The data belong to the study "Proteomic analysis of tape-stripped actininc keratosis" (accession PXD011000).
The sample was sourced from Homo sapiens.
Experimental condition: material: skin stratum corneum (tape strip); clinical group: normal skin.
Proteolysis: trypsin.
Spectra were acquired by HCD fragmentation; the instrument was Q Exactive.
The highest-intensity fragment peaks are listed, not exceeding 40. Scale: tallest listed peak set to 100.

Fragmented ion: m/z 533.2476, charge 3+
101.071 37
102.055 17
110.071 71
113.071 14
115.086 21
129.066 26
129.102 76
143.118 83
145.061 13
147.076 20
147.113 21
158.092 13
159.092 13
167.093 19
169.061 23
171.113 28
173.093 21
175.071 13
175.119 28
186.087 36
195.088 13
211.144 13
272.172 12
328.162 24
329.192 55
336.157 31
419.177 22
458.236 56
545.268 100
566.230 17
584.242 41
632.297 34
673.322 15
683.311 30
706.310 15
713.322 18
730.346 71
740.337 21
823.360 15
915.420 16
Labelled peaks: 175.119 y1 | 272.172 y2 | 329.192 y3 | 458.236 y4 | 545.268 y5 | 673.322 y6 | 730.346 y7 | 915.420 y9 | 175.071 b2 | 584.242 b6 | 683.311 b7 | 740.337 b8 | 158.092 y1-NH3 | 328.162 y6-H2O(2+) | 713.322 y7-NH3 | 566.230 b6-H2O | 147.076 a2 | 145.061 int(SG) | 167.093 int(GH-CO) | 186.087 int(GQ) | 195.088 int(GH) | 101.071 imm. Q | 102.055 imm. E | 110.071 imm. H
Likeliest peptide: SSGHSQVGQGQSEGPR - very strong
Mods: none | Molecular formula: C62H100N24O26 | Theoretical neutral mass: 1596.7241 Da | Precursor error: -1.9 ppm | Intensity explained: 62% | Source protein: Filaggrin (FLG, P20930) | Taxon: Homo sapiens